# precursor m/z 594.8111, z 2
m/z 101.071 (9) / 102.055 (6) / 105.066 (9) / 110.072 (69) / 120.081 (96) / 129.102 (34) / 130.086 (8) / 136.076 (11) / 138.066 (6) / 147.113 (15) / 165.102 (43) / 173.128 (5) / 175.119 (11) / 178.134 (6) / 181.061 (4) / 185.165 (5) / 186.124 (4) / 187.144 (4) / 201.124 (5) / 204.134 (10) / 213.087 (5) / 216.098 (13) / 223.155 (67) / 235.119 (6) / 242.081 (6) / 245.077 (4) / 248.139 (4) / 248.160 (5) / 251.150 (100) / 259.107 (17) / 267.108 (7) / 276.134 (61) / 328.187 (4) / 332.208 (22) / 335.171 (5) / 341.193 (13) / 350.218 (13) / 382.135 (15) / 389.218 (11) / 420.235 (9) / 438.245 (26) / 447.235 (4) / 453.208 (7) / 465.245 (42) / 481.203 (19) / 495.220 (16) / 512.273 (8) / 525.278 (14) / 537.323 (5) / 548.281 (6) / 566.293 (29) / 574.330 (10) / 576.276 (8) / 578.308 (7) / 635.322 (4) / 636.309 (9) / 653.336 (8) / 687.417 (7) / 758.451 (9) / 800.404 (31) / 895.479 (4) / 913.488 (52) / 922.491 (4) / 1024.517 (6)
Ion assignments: Imm-Q = 101.071; Imm-H = 110.072; Imm-F = 120.081; y1-H2O = 129.102; y1-NH3 = 130.086; y1 = 147.113; y2-H2O = 186.124; y2 = 204.134; internal-QS = 216.098; internal-PH = 235.119; a2 = 248.139; b2-NH3 = 259.107; b2 = 276.134; y3 = 341.193; b3 = 389.218; y4-H2O = 420.235; y4 = 438.245; y9-H2O(2+) = 512.273; y5 = 525.278; y6-H2O = 635.322; y6-NH3 = 636.309; y6 = 653.336; y7 = 800.404; y8-H2O = 895.479; y8 = 913.488
Candidate sequences:
* FQLFQSPHGK, probability 0.99
Theoretical neutral mass: 1187.6087 Da | Precursor error: -0.9 ppm | From protein: Serotransferrin (TF, Q29443) | Position in protein: 305-314 | Species: Bos taurus | Peptide ends: one end was not made by the enzyme | Stretches of unproven order: F1-Q2

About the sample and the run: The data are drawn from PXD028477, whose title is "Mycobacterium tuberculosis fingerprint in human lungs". Species in the dataset: Homo sapiens and Mycobacterium tuberculosis H37Rv. Sample conditions: material: exhaled breath condensate; extract: total protein, trypsin digest. The sample was digested using trypsin. The data come from Q Exactive HF-X.